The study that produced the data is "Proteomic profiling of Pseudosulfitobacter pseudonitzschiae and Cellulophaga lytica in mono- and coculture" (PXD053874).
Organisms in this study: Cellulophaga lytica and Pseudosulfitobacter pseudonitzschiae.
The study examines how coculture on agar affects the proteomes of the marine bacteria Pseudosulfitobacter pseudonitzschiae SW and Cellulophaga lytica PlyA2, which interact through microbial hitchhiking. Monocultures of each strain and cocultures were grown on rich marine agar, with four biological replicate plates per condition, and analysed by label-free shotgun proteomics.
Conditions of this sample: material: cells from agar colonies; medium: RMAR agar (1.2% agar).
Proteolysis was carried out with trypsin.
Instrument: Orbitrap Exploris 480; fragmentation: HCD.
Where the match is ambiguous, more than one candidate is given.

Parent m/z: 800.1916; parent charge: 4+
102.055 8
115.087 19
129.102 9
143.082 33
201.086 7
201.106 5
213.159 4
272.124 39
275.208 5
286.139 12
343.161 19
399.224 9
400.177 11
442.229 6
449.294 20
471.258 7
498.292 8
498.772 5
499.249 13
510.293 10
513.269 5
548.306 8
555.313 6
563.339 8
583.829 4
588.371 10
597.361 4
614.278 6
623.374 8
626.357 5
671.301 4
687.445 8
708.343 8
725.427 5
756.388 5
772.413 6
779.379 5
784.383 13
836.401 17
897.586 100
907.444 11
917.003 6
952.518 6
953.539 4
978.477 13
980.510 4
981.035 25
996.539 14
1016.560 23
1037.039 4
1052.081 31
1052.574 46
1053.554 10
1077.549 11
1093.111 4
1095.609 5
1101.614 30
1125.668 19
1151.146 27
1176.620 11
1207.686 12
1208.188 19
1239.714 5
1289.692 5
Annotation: 102.055 Imm-E, 115.087 a2, 129.102 y1-H2O, 143.082 b2, 201.086 internal AE, 213.159 internal IV, 272.124 b3, 275.208 y2, 286.139 internal DGL, 343.161 b4, 399.224 internal DGLI, 400.177 b5, 449.294 y8^2, 471.258 a6, 499.249 b6, 510.293 internal PLVAE, 563.339 y10^2, 588.371 y5, 614.278 b7, 623.374 internal PLVAEI, 671.301 b8, 687.445 y6, 756.388 a9, 784.383 b9, 897.586 y8, 917.003 y18^2, 952.518 y19^2, 981.035 y20^2, 996.539 b11, 1016.560 y21^2, 1037.039 b24^2, 1052.081 y22^2, 1052.574 y22^2 isotope, 1095.609 b12, 1101.614 y23^2, 1125.668 y10, 1151.146 y24^2, 1207.686 y25^2, 1208.188 y25^2 isotope, 1239.714 y11
Sequence: AAEAGVDGLIVVAAGAGGHAGTLNPMPLVAEIKK
Assignment confidence: 99%
Lower-ranked matches: none
PTMs: none | Elemental formula: C141H237N39O43S | Theoretical neutral mass: 3196.7278 Da | Precursor mass error: +3.0 ppm | Share of listed intensity explained: 79% | Bond coverage: 21 of 33 | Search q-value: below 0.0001 | Source protein: 2-nitropropane dioxygenase NPD (Celly_1059, F0RET3) | Protein positions: 139-172 | Precursor neutral mass: 3196.737 Da | Order not shown by the fragments: G17-L23, P25-M26, P27-L28, A30-I32